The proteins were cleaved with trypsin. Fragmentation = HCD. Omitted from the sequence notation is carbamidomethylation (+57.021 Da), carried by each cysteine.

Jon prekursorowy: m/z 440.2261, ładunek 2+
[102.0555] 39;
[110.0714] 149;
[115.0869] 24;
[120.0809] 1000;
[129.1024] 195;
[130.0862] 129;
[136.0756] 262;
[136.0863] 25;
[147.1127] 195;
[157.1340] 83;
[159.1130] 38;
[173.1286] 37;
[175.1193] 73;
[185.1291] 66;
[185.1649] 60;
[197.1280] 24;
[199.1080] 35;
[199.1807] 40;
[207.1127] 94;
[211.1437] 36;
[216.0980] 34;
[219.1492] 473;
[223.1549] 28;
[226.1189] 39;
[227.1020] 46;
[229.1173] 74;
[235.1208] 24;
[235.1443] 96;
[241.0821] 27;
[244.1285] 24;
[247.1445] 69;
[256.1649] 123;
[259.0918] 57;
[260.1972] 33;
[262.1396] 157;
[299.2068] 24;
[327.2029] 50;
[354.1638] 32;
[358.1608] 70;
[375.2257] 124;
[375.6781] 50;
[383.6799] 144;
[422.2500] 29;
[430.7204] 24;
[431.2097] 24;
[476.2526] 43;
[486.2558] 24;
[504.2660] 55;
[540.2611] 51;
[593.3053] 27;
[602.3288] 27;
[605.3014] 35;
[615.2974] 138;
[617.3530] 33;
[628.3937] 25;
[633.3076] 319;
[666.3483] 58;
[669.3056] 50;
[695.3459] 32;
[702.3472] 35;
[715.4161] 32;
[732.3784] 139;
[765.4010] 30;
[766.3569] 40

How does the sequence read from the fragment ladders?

The precursor ion at m/z 440.2261 carries charge 2+, so its neutral mass is 878.438 Da.

We read the y series from the C-terminus, starting from water plus a proton (19.018):
y1 147.1127: +128.0949 = K
y2 262.1396: +115.0269 = D
y3 375.2257: +113.0861 = L/I
y4 504.2660: +129.0403 = E
y5 633.3076: +129.0416 = E
y6 732.3784: +99.0708 = V
Remainder from the last y ion to MH+: 147.07 = F

Match: FVEELDK, calculated mass 878.439 Da. Note that the steps do not separate L from I.

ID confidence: confident, 99%
Matched peaks:
147.1127: y1
262.1396: y2
375.2257: y3
504.2660: y4
633.3076: y5
732.3784: y6
247.1445: b2
129.1024: y1-H2O
130.0862: y1-NH3
244.1285: y2-H2O
486.2558: y4-H2O
615.2974: y5-H2O
219.1492: a2
229.1173: int VE
241.0821: int EE-H2O
259.0918: int EE
358.1608: int VEE
102.0555: immonium E
120.0809: immonium F